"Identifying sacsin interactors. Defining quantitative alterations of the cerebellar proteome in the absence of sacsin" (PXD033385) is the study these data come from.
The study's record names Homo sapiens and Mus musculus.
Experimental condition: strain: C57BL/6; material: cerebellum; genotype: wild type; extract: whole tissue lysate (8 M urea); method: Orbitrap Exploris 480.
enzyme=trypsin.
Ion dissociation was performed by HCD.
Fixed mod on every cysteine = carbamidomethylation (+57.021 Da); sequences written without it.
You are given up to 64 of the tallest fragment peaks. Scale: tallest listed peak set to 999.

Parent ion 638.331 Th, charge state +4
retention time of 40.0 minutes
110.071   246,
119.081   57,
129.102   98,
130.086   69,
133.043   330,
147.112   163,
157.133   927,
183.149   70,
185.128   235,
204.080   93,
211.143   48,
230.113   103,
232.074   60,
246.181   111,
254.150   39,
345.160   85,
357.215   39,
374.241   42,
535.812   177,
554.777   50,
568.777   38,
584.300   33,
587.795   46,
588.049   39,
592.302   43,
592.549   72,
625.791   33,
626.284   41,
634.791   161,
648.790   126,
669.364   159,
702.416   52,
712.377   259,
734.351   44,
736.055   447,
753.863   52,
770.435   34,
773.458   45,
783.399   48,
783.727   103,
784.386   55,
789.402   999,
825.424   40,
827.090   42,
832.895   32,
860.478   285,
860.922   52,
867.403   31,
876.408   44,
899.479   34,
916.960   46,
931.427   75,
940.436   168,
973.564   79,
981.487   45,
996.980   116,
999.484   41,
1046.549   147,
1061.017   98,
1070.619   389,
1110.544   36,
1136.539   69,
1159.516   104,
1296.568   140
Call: ALCAEADRLQQSHPLSASQIQVK
Reliability: 0.99
Mods: only the fixed ones
Monoisotopic mass: 2549.3020 Da
Backbone bonds with an ion: 13 of 22
Neutral mass: 2549.295 Da
Order not shown by the fragments: A6-H13, S18-I20
Fragment matches: 110.071 = immonium H, 129.102 = y1-H2O, 130.086 = y1-NH3, 133.043 = immonium C(cam), 147.112 = y1, 157.133 = a2, 183.149 = internal PL-CO, 185.128 = b2, 204.080 = internal CA-CO, 211.143 = internal PL, 232.074 = internal CA, 246.181 = y2, 345.160 = b3, 357.215 = y3-NH3, 374.241 = y3, 535.812 = y10++, 584.300 = internal PLSASQ, 592.302 = y21++++, 592.549 = y21++++ 13C, 669.364 = y18+++, 702.416 = y6, 712.377 = y19+++, 736.055 = y20+++, 773.458 = y7, 789.402 = y21+++, 827.090 = y22+++, 860.478 = y8, 973.564 = y9, 1070.619 = y10, 1110.544 = b10-H2O